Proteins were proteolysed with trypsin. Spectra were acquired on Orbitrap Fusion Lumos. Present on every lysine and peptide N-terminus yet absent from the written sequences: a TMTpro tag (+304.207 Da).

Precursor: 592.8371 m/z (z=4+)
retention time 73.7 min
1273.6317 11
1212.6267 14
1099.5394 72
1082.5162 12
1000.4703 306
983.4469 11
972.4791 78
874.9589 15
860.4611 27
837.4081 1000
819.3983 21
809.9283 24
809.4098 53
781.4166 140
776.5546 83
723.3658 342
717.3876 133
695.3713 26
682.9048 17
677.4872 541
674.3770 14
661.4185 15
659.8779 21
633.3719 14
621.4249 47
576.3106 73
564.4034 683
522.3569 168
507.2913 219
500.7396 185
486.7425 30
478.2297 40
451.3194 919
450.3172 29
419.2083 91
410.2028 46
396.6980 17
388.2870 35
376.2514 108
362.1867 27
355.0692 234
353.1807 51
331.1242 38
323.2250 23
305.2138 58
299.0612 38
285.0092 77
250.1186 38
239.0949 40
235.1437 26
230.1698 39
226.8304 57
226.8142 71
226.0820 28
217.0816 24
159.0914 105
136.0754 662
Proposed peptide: AIATPDRAAFDQWVAK
ID confidence: 99%
Mods: only the fixed ones
Elemental formula: C96[13C]14H172N24[15N]4O29
Intensity explained: 23%
Backbone bonds with an ion: 8 of 15
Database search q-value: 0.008
Measured neutral mass: 2367.319 Da
Order taken from the database: I2-T4, P5-F10
Peaks accounted for: 159.0914 -> imm W, 305.2138 -> intact tag, 376.2514 -> b1, 451.3194 -> y1, 522.3569 -> y2, 621.4249 -> y3, 659.8779 -> b10(2+), 661.4185 -> b4, 717.3876 -> b11(2+), 781.4166 -> b12(2+)
Probable second peptide in the scan: AMSENYVLLK, charge 3, m/z 592.68; its peaks: 507.2913 -> b2, 564.4034 -> y2, 677.4872 -> y3, 723.3658 -> b4, 776.5546 -> y4, 837.4081 -> b5, 1000.4703 -> b6, 1099.5394 -> b7, 1212.6267 -> b8